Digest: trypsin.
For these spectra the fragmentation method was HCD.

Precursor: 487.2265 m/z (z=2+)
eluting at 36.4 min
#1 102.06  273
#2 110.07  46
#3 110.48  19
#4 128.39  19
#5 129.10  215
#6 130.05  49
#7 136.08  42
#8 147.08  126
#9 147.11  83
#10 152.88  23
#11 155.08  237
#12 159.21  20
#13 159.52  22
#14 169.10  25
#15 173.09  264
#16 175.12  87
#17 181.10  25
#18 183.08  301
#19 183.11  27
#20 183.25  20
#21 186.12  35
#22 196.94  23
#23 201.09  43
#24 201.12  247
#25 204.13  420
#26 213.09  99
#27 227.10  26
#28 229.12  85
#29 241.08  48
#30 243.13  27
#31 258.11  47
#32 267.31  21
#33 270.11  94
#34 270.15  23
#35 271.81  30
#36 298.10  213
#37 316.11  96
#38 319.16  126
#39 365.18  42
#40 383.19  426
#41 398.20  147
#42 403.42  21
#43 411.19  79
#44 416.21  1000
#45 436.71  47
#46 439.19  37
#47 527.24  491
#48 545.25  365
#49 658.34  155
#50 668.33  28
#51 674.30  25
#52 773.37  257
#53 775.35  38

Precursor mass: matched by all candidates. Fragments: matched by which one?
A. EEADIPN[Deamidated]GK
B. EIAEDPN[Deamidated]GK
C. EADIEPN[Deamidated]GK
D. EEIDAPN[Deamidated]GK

C, EADIEPN[Deamidated]GK. b and y ions with a match: 4 for A, 5 for B, 9 for C and 4 for D.

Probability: 99%
Identified fragments: 102.06 [a1] | 129.10 [y1-H2O] | 147.11 [y1] | 173.09 [a2] | 183.08 [b2-H2O] | 186.12 [y2-H2O] | 201.09 [b2] | 201.12 [internal DI-CO] | 204.13 [y2] | 213.09 [internal PN[Deamidated]] | 227.10 [internal EP] | 229.12 [internal DI] | 243.13 [internal IE] | 270.11 [internal PN[Deamidated]G] | 298.10 [b3-H2O] | 316.11 [b3] | 319.16 [y3] | 398.20 [y4-H2O] | 411.19 [b4-H2O] | 416.21 [y4] | 527.24 [y5-H2O] | 545.25 [y5] | 658.34 [y6] | 773.37 [y7]